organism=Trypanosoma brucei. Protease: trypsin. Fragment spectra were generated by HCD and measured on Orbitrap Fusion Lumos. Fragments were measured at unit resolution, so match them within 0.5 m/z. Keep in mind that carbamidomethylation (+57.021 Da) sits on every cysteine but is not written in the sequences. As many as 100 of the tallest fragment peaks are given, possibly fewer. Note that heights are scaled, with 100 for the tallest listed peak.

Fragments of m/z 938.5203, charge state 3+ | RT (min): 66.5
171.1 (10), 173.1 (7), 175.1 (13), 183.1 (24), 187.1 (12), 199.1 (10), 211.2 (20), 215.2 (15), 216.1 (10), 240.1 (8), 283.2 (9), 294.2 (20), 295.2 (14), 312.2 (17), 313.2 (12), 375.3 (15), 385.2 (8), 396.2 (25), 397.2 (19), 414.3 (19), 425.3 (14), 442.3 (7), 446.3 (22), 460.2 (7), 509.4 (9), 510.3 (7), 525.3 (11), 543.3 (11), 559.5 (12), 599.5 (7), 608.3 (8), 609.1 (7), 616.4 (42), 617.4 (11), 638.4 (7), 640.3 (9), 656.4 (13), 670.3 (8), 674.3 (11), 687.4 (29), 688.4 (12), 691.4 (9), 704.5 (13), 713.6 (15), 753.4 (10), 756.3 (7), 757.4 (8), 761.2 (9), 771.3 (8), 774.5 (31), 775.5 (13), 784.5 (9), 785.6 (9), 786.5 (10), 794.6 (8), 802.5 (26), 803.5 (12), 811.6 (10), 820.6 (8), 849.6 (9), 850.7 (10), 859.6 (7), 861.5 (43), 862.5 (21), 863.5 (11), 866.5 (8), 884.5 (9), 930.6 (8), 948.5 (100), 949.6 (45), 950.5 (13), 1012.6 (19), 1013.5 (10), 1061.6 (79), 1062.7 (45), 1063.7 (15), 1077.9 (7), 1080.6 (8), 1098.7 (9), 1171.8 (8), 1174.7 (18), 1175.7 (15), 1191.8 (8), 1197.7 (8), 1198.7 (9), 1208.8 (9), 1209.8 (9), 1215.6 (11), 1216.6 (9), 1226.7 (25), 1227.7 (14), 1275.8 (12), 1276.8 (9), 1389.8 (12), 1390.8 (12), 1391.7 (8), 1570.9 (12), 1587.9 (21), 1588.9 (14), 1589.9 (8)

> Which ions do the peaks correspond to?
175.1 -> y1, 187.1 -> a2, 215.2 -> b2, 294.2 -> b3-H2O, 312.2 -> b3, 375.3 -> y3, 425.3 -> b4, 446.3 -> y4, 559.5 -> y5, 599.5 -> y6-NH3, 616.4 -> y6, 617.4 -> y6+i, 638.4 -> y13^2, 687.4 -> y7, 688.4 -> y7+i, 756.3 -> y8-H2O, 761.2 -> b15-H2O^2, 774.5 -> y8, 775.5 -> y8+i, 794.6 -> y16^2, 811.6 -> b16-H2O^2, 820.6 -> b16^2, 861.5 -> y9, 862.5 -> y9+i, 866.5 -> b9-H2O, 884.5 -> b9, 930.6 -> y10-H2O, 948.5 -> y10, 949.6 -> y10+i, 1061.6 -> y11, 1062.7 -> y11+i, 1080.6 -> b11-H2O, 1098.7 -> b11, 1174.7 -> y12, 1175.7 -> y12+i, 1198.7 -> a12, 1226.7 -> b12, 1227.7 -> b12+i, 1275.8 -> y13, 1276.8 -> y13+i, 1389.8 -> y14, 1390.8 -> y14+i, 1570.9 -> y16-NH3, 1587.9 -> y16, 1588.9 -> y16+i

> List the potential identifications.
LTPLPSTSSTLQPTNTLLSSSAGIASLR
Confidence: almost certain, 99%

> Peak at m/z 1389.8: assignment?
At m/z 1389.8 the ion is y14, which denotes the last 14 residues (NTLLSSSAGIASLR), charge 1+.